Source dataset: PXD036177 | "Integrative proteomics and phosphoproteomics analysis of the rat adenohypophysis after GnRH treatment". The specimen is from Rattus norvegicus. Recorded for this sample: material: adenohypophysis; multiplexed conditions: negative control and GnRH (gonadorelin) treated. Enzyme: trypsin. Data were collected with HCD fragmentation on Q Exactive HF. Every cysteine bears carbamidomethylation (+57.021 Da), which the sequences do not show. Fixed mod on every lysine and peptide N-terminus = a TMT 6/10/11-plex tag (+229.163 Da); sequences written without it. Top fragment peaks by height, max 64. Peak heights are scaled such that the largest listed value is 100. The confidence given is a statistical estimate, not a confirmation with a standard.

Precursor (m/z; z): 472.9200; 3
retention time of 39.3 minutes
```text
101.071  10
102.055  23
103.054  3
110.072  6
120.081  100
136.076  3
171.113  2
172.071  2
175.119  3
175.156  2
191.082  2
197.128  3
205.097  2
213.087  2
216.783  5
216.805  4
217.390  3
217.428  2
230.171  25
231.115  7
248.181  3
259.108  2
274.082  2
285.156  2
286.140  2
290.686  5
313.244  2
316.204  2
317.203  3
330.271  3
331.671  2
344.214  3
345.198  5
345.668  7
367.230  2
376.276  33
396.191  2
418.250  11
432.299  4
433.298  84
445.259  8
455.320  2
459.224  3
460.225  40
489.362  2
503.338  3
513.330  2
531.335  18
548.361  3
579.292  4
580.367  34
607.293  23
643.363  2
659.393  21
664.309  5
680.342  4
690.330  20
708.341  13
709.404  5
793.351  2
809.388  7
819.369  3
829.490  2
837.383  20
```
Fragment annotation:
120.081 → immonium F
433.298 → y2
460.225 → b2
580.367 → y3
376.276 → y1
230.171 → whole tag
102.055 → immonium E
607.293 → b3
690.330 → b4-H2O
837.383 → b5
708.341 → b4
809.388 → a5
709.404 → y4
290.686 → y3++
345.198 → b1
680.342 → a4
579.292 → a3
819.369 → b5-H2O
317.203 → a1
205.097 → int. FG
Match: DDFTEFGK
How sure: 99%
Mods: only the fixed ones; Precursor error: +3.1 ppm; Explained intensity: 71%; Bonds covered: 7 of 7; Observed mass: 1415.738 Da